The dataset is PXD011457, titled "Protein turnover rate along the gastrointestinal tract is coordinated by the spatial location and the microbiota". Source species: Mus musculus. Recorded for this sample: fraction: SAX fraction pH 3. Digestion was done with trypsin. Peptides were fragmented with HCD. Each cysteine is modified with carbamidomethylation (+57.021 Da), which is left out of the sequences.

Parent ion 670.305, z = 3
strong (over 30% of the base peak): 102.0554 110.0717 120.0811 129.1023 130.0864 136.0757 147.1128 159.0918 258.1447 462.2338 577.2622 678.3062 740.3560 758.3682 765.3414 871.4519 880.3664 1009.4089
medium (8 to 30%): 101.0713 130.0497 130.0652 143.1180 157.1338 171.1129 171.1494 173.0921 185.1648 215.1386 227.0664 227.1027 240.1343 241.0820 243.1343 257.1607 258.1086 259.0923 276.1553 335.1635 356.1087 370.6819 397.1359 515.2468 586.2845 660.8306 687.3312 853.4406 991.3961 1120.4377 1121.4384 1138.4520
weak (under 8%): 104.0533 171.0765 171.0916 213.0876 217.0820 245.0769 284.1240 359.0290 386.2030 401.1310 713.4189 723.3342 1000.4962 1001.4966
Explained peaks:
- 147.1128: y1
- 276.1553: y2
- 462.2338: y3
- 577.2622: y4
- 678.3062: y5
- 765.3414: y6
- 880.3664: y7
- 1009.4089: y8
- 1138.4520: y9
- 257.1607: b2
- 386.2030: b3
- 515.2468: b4
- 586.2845: b5
- 687.3312: b6
- 758.3682: b7
- 871.4519: b8
- 1000.4962: b9
- 129.1023: y1-18
- 130.0864: y1-17
- 258.1447: y2-18
- 991.3961: y8-18
- 1120.4377: y9-18
- 240.1343: b2-17
- 120.0811: b2-18(2+)
- 335.1635: b6-18(2+)
- 740.3560: b7-18
- 370.6819: b7-18(2+)
- 853.4406: b8-18
- 173.0921: int(AT)
- 215.1386: int(LE-28)
- 217.0820: int(TD)
- 227.0664: int(ED-18)
- 241.0820: int(EE-18)
- 243.1343: int(LE)
- 245.0769: int(ED)
- 258.1086: int(QE)
- 259.0923: int(EE)
- 101.0713: imm. Q
- 102.0554: imm. E
- 159.0918: imm. W
- 1001.4966: b9 13C
- 1121.4384: y9-18 13C
Call: KQEEATALEEDSTDWEK
Probability correct: 99%
Alternatives: none
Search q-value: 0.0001
Protein match: Synapse-associated protein 1 (Syap1, Q9D5V6)
Position in protein: 316-332
Measured neutral mass: 2007.893 Da
Stretches of unproven order: K1-Q2